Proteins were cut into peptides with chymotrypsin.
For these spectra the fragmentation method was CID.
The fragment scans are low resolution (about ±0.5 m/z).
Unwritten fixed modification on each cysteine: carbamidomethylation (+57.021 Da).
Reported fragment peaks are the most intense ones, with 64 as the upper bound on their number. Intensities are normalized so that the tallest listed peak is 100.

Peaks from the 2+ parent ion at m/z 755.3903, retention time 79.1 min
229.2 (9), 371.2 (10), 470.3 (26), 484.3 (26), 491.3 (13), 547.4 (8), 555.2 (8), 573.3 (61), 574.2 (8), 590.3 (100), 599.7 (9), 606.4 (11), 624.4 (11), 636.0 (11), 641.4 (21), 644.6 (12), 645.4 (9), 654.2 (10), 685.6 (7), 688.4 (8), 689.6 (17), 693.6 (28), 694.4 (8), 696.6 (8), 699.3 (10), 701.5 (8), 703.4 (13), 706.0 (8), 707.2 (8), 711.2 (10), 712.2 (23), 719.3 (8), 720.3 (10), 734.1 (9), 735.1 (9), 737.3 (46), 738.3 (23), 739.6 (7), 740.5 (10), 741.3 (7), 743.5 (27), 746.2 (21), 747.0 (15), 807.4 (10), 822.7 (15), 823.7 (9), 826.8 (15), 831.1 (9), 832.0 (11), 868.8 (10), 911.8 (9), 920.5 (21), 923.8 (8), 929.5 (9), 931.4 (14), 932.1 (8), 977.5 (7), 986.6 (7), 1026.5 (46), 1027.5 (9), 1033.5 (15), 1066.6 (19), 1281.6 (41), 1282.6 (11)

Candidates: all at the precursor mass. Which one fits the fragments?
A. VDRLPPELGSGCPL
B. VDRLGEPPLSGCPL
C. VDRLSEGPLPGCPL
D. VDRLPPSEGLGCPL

Answer: A
Per candidate, the matched b and y ions number 15 for A, 10 for B, 8 for C and 10 for D.

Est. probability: 99%
Labelled peaks: 229.2 = y2 | 590.3 = y6 | 703.4 = y7 | 929.5 = y9 | 1026.5 = y10 | 706.0 = y13^2 | 371.2 = b3 | 484.3 = b4 | 807.4 = b7 | 920.5 = b8 | 977.5 = b9 | 1281.6 = b12 | 573.3 = y6-NH3 | 574.2 = y6-NH3 isotope | 1027.5 = y10 isotope | 1282.6 = b12 isotope